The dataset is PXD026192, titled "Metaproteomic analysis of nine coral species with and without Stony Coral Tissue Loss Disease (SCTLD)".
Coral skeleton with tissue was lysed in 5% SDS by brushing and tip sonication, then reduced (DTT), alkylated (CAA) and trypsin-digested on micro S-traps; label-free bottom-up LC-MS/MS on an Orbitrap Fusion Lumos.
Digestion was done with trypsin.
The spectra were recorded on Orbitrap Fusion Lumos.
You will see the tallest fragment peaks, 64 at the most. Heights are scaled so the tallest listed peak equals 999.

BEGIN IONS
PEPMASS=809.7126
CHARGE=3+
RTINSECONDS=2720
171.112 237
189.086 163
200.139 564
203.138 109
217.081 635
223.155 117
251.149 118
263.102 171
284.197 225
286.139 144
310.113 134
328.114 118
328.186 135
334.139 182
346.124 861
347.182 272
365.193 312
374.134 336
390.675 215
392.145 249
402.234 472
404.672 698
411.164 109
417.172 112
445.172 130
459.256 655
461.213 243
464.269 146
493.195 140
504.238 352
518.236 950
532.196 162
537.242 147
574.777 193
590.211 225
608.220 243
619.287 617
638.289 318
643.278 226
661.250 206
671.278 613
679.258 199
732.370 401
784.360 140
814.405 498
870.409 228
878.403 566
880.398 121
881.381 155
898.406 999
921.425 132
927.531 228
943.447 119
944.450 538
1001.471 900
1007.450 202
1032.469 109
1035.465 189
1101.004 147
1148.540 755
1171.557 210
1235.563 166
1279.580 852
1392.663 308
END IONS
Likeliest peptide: NIHGDTPYHIMFGPDIC[Carbamidomethyl]GPGTK [very strong, 99%]
Modified residues: carbamidomethylation on C17; Elemental formula: C107H159N29O32S2; Matched intensity: 55%; Bonds covered: 13 of 21; Order not shown by the fragments: N1-H3, G4-D5, P7-Y8, P14-D15, P19-K22
Peak assignments:
  402.23 y4
  459.26 y5
  619.29 y6
  732.37 y7
  944.45 y9
  1001.47 y10
  1392.66 y13
  365.19 b3
  537.24 b5
  638.29 b6
  898.41 b8
  1035.47 b9
  518.24 b9++
  1148.54 b10
  574.78 b10++
  1279.58 b11
  347.18 b3-H2O
  880.40 b8-H2O
  881.38 b8-NH3
  200.14 a2
  870.41 a8
  189.09 internal-DT-CO
  217.08 internal-DT
  223.16 internal-IH-CO
  251.15 internal-IH
  310.11 internal-HGD
  411.16 internal-HGDT